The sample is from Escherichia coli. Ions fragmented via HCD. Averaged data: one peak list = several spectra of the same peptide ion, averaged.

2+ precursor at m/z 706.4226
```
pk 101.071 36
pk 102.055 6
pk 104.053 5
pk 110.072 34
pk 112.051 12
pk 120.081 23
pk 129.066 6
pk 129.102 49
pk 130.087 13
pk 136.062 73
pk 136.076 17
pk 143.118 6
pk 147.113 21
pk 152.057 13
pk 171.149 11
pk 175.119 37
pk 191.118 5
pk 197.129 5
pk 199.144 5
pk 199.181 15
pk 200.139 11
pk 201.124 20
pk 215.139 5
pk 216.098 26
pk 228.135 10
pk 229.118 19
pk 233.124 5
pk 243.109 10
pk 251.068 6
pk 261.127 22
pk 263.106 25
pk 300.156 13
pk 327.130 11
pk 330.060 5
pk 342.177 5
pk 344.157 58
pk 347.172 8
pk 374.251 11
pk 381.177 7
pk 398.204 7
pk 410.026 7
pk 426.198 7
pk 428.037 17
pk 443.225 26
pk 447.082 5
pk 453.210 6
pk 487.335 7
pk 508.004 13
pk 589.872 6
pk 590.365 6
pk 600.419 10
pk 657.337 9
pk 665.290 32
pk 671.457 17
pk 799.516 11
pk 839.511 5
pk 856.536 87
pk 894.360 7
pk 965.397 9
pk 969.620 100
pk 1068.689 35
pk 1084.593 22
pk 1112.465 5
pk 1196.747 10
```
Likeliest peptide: TNQVLGQALLAKR
Chance of being right: 99%
Not ruled out: -
Elemental formula: C61H110N20O18 | Calculated monoisotopic mass: 1410.8307 Da | Intensity explained: 47% | Cleavages seen: 10 of 12 | From protein: Tryptophan synthase beta chain (trpB, P0A879) | Location: 88-100 | Taxon: Escherichia coli | Order not shown by the fragments: T1-N2, A11-K12
Peak assignments: 101.071 [imm(Q)], 175.119 [y1], 200.139 [internal AK], 216.098 [b2], 228.135 [internal QV], 243.109 [internal NQ], 327.130 [b3-NH3], 342.177 [internal NQV], 344.157 [b3], 374.251 [y3], 426.198 [b4-NH3], 443.225 [b4], 487.335 [y4], 590.365 [y11-NH3 2+], 600.419 [y5], 671.457 [y6], 799.516 [y7], 839.511 [y8-NH3], 856.536 [y8], 969.620 [y9], 1068.689 [y10], 1196.747 [y11]